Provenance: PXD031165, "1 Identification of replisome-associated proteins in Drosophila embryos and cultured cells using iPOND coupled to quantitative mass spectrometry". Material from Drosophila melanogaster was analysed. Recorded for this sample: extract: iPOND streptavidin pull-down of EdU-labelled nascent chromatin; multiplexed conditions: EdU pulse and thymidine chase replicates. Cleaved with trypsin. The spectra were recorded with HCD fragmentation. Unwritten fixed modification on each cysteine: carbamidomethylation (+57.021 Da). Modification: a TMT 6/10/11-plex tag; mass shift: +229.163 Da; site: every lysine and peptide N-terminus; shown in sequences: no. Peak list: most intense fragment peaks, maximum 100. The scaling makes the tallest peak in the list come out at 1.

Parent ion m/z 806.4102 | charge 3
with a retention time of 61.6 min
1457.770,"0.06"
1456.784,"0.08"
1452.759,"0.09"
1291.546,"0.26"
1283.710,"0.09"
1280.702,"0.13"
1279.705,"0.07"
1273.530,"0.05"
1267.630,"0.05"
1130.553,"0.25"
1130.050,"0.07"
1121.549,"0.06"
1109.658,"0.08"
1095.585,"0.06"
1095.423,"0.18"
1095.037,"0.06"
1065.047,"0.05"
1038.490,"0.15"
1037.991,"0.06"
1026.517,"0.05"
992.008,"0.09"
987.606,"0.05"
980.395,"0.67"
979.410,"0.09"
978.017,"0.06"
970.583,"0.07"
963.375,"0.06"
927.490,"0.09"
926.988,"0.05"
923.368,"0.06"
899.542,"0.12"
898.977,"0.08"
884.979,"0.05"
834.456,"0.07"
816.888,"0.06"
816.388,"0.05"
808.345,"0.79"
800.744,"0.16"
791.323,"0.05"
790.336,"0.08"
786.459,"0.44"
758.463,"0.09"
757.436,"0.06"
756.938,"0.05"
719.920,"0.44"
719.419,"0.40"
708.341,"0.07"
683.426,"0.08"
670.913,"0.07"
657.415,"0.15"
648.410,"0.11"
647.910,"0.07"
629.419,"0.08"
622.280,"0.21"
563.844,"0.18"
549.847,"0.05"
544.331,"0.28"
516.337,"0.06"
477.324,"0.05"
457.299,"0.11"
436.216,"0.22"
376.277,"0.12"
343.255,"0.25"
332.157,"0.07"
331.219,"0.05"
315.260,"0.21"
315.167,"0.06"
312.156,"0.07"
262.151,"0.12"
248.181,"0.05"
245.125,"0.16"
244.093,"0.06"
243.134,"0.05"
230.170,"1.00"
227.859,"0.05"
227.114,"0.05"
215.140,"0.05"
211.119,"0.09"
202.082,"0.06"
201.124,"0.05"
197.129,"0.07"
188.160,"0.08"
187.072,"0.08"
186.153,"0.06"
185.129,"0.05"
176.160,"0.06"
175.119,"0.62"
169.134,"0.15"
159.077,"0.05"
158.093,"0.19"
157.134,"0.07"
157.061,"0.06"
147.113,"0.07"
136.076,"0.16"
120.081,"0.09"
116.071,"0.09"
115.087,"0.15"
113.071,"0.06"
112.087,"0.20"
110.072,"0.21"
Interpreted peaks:
y1 +R	175.119
y2 +S	262.151
y4 +SS	436.216
y6 +GE	622.280
y8 +GE	808.345
y9 +N(deam)	923.368
y10 +G	980.395
y11 +D	1095.423
y13 +PV	1291.546
y16 2+ +LAR	816.388
y20 2+	1037.991
b1 +I	343.255
b2 +N	457.299
b3 +S	544.331
b4 +I	657.415
b5 +E	786.459
b6 +L	899.542
b7 +A	970.583
b8 2+ +R	563.844
b11 2+ +PVD	719.419
b16 2+	926.988
y1-NH3	158.093
y2-NH3	245.125
y3-NH3	332.157
y8-H2O	790.336
y8-NH3	791.323
y10-NH3	963.375
y13-H2O	1273.530
b8-NH3	1109.658
b18-NH3 2+	1026.517
a1	315.260
a3	516.337
a4	629.419
a5	758.463
internal LA-CO	157.134
internal GE-CO	159.077
internal PV-CO	169.134
internal LA	185.129
internal GE	187.072
internal PV	197.129
internal SI	201.124
internal NS	202.082
internal IE-CO	215.140
internal IE	243.134
internal GEG	244.093
internal PVD	312.156
internal NSI	315.167
imm R-NH3	112.087
tag ion	230.170
b11 2+ 13C	719.920
y16 2+ 13C	816.888
b16 2+ 13C	927.490
y20 2+ 13C	1038.490
Sequence: INSIELARPVDGN(deam)GEGESSSR - very high, 99%
Modifications: deamidation on N13 | Elemental formula: C96[13C]4H166N29[15N]O39 | Mass error: +2.3 ppm | Cleavages seen: 17 of 20 | Protein match: Large ribosomal subunit protein bL21m (mRpL21, Q9VVX4) | Location: 178-198 | Precursor neutral mass: 2416.209 Da